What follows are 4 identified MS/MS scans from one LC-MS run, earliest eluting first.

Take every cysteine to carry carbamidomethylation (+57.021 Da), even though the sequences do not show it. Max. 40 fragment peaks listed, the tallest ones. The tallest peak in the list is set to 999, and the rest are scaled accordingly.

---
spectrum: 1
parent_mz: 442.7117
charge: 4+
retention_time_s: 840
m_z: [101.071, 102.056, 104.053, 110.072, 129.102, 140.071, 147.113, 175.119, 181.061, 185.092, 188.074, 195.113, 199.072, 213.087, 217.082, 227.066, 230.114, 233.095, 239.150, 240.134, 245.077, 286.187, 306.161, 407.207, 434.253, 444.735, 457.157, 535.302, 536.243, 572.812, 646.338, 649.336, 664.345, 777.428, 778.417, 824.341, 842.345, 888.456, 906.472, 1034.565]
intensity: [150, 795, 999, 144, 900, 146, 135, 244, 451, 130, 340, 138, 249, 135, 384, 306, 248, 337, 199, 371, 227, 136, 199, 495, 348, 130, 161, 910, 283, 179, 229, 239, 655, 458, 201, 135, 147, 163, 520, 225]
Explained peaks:
- 147.11: y1 +K
- 434.25: y3 +MR
- 535.30: y4 +T
- 664.35: y5 +E
- 777.43: y6 +L
- 906.47: y7 +E
- 1034.57: y8 +K
- 129.10: y1-H2O
- 286.19: y2-NH3
- 646.34: y5-H2O
- 888.46: y7-H2O
- 444.74: y7-H2O^2+
- 572.81: y9-H2O^2+
- 233.10: a2
- 217.08: internal ED-CO
- 227.07: internal ED-H2O
- 230.11: internal TQ
- 245.08: internal ED
- 101.07: Q immonium
- 102.06: E immonium
- 104.05: M immonium
Possible peptides:
- MEDETQKELETMRK (prob. 0.99)
Mods: none
Chemical formula: C71H122N20O28S2
Precursor mass error: -0.1 ppm
Backbone bonds with an ion: 7 of 13
Stretches of unproven order: M1-Q6, M12-R13

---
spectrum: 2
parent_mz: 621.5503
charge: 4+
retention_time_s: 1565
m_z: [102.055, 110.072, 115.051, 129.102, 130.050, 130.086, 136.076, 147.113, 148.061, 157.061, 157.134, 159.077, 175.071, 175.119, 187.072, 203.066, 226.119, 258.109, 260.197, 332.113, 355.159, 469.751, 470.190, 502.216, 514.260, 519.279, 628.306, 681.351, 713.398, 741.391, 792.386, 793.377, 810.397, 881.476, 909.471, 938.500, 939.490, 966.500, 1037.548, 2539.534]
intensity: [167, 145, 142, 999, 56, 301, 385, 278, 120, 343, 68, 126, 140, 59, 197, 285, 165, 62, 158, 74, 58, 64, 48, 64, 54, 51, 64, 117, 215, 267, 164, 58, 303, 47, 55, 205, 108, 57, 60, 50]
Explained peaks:
- 147.11: y1 +K
- 260.20: y2 +L
- 681.35: y6
- 810.40: y7 +E
- 938.50: y8 +K
- 469.75: y8^2+
- 1037.55: y9 +V
- 519.28: y9^2+
- 203.07: b2 +SD
- 332.11: b3 +E
- 129.10: y1-H2O
- 130.09: y1-NH3
- 792.39: y7-H2O
- 793.38: y7-NH3
- 175.07: a2
- 159.08: internal EG-CO
- 187.07: internal EG
- 258.11: internal GEA
- 102.06: E immonium
- 136.08: Y immonium
Possible peptides:
- SDEDKDKEGEALEVKENSGYLK (prob. 0.90)
Mods: none
Chemical formula: C104H167N27O43
Precursor mass error: +0.4 ppm
Backbone bonds with an ion: 8 of 21
Stretches of unproven order: S1-D2, D4-E13, N17-Y20

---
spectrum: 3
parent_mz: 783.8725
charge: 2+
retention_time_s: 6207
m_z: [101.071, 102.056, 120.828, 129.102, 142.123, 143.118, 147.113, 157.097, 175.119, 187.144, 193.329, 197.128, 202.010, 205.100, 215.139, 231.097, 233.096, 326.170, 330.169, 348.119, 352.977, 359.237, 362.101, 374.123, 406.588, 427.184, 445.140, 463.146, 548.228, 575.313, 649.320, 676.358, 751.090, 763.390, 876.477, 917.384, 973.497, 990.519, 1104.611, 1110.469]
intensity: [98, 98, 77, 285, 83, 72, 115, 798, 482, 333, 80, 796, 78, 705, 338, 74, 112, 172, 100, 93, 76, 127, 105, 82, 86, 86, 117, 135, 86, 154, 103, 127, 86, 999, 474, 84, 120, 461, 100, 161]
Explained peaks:
- 175.12: y1 +R
- 359.24: y3 +AL
- 575.31: y5 +SE
- 676.36: y6 +T
- 763.39: y7 +S
- 876.48: y8 +L
- 990.52: y9 +N
- 233.10: b2 +TM
- 348.12: b3 +D
- 463.15: b4 +D
- 973.50: y9-NH3
- 445.14: b4-H2O
- 205.10: a2
- 362.10: internal MDD
- 102.06: E immonium
Possible peptides:
- TMDDLNLSTSEALR isolated at M+1 (prob. 0.90)
Mods: none
Chemical formula: C63H108N18O26S
Backbone bonds with an ion: 10 of 13
Stretches of unproven order: T1-M2, S10-E11, A12-L13

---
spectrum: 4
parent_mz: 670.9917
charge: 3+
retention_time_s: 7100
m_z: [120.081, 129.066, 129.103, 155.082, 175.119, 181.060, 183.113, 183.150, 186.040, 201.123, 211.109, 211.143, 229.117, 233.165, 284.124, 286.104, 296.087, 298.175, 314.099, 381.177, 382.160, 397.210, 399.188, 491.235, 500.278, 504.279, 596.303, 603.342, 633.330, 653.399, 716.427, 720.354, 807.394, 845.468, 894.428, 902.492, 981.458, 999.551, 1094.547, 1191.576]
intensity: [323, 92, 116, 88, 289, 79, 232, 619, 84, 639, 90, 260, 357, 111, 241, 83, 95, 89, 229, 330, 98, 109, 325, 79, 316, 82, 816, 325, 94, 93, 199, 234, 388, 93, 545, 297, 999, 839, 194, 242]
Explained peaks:
- 175.12: y1 +R
- 633.33: y5
- 720.35: y6 +S
- 807.39: y7 +S
- 894.43: y8 +S
- 981.46: y9 +S
- 491.24: y9^2+
- 1094.55: y10 +L
- 596.30: y11^2+ +P
- 314.10: b3-H2O
- 183.11: internal SL-H2O
- 183.15: internal PL-CO
- 201.12: internal SL
- 211.14: internal PL
- 298.18: internal PLS
- 120.08: F immonium
Possible peptides:
- EN(deam)SLLFDPLSSSSSNKER (prob. 0.90)
Mods: deamidation on N2
Chemical formula: C84H135N23O34
Precursor mass error: -0.5 ppm
Backbone bonds with an ion: 8 of 17
Stretches of unproven order: E1-D7, S14-E17

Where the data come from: The analysed material came from Homo sapiens. Sample conditions: material: primary fibroblasts; treatment: interleukin 1-beta; extract: cytoplasmic fraction; method: Q Exactive, data-dependent, label-free. The digestion used trypsin. The fragmentation method was HCD.